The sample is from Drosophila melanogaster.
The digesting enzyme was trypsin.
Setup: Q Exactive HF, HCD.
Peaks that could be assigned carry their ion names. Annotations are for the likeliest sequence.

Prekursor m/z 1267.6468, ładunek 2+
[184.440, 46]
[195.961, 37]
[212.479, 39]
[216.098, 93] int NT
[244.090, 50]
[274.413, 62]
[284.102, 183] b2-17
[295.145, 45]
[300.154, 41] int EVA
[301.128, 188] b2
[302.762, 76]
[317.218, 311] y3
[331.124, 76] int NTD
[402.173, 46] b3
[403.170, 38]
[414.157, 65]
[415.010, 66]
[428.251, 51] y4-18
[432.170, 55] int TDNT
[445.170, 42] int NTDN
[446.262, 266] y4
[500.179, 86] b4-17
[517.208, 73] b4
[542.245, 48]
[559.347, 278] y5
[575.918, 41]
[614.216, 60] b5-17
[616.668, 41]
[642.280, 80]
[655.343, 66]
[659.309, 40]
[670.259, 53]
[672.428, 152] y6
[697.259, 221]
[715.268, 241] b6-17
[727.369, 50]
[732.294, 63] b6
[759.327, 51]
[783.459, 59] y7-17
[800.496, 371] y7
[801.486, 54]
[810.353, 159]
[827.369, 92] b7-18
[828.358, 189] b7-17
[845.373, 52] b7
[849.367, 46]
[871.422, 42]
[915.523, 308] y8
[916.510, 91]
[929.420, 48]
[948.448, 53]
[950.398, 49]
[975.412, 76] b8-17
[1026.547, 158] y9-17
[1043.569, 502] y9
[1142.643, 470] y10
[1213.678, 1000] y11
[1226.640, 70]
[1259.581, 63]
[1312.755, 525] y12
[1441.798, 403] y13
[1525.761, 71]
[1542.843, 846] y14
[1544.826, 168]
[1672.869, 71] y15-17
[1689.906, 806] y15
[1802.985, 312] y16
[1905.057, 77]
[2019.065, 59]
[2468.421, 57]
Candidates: {"WNTDNTLFTEVAVQDQLLEGLK": "confident"}
Modifications: none | Chemical formula: C113H176N28O38 | Theoretical neutral mass: 2533.2700 Da | Precursor mass error: +3.6 ppm | Protein's organism: Drosophila melanogaster